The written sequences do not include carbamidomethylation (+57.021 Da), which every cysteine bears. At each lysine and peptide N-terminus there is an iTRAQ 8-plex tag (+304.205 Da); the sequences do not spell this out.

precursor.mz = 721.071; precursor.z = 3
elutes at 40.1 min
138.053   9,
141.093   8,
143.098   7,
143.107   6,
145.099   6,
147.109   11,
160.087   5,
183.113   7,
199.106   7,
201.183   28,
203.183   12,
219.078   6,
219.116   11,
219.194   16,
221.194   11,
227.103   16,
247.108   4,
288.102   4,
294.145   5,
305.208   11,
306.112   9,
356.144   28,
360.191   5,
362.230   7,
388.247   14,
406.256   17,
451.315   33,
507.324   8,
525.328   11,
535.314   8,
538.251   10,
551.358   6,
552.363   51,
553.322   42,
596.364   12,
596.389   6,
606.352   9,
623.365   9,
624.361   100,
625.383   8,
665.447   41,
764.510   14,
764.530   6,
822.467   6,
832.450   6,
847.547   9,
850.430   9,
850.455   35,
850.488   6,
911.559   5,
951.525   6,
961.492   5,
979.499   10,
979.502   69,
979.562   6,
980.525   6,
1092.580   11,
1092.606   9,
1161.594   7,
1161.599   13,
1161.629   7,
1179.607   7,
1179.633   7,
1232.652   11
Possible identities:
1. TFAPEEISAM(ox)VLTK, very strong, 99%
Modifications: oxidation on M10
Theoretical neutral mass: 2160.1962 Da
Intensity explained: 68%
Backbone bonds with an ion: 12 of 13
From protein: Endoplasmic reticulum chaperone BiP (Hspa5, P20029)
Measured neutral mass: 2160.191 Da
Fragment ions: 624.361 [b(3)+]; 979.502 [b(6)+]; 552.363 [y(2)+]; 553.322 [b(2)+]; 665.447 [y(3)+]; 850.455 [b(5)+]; 451.315 [y(1)+]; 356.144 [internal PEE]; 406.256 [b(1)+]; 227.103 [internal PE]; 764.510 [y(4)+]; 1161.599 [b(8)-H2O+]; 596.364 [a(3)+]; 305.208 [whole tag]; 1092.580 [b(7)+]; 219.116 [internal M(ox)V-CO]; 1232.652 [b(9)-H2O+]; 525.328 [a(2)+]; 606.352 [b(3)-H2O+]; 306.112 [internal SAM(ox)]; 847.547 [y(5)-CH4SO+]; 535.314 [y(7)++]; 1179.607 [b(8)+]; 199.106 [internal PE-CO]; 219.078 [internal AM(ox)]; 832.450 [b(5)-H2O+]; 911.559 [y(5)+]; 961.492 [b(6)-H2O+]; 360.191 [internal M(ox)VL]; 247.108 [internal M(ox)V]

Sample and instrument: The sample was sourced from Mus musculus. Experimental condition: material: cultured fibroblast cells; time: 24 h treatment; medium: DMEM with 10% fetal bovine serum; mixed in run: normal NIH-3T3 and Ras-transformed NIH-3T3 cells treated with vehicle (DMSO), geldanamycin, PU-H71 or pochoxime A. Digestion was done with trypsin. Instrument for these spectra: TripleTOF 5600.